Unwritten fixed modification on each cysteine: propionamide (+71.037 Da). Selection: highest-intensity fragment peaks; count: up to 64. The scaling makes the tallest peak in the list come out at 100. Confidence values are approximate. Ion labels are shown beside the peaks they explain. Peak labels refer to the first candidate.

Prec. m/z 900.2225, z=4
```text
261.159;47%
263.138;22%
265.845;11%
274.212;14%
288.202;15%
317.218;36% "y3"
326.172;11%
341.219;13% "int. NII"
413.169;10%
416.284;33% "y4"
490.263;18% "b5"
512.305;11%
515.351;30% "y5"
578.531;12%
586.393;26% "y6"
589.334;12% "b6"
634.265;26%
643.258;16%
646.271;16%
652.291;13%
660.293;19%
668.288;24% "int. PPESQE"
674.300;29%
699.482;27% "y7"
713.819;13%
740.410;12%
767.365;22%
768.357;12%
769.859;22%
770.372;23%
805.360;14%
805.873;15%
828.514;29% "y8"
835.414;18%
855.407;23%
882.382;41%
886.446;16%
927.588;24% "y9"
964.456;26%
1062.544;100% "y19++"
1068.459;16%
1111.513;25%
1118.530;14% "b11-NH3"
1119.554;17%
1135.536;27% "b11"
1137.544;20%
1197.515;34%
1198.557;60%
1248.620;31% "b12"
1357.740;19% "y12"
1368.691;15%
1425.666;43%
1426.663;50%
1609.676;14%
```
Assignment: FASAIVGPYDNIILPPESQEVDWEVELAVVIGK
Assignment confidence: probable
Could also be: n/a
PTMs: none
Molecular formula: C167H257N37O51
Mass error: -1.3 ppm
Explained intensity: 36%
Bond coverage: 13 of 32

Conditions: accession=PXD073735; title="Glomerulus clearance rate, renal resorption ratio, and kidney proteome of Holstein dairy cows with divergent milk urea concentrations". Source organism: Bos taurus. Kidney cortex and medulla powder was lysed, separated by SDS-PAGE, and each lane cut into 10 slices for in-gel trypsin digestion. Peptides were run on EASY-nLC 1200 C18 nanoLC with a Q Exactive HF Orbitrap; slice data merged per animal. Sample conditions: strain: German Holstein; material: kidney cortex and medulla; medium: total mixed ration, 15% crude protein. Digestion: trypsin. Note that the instrument was Q Exactive HF.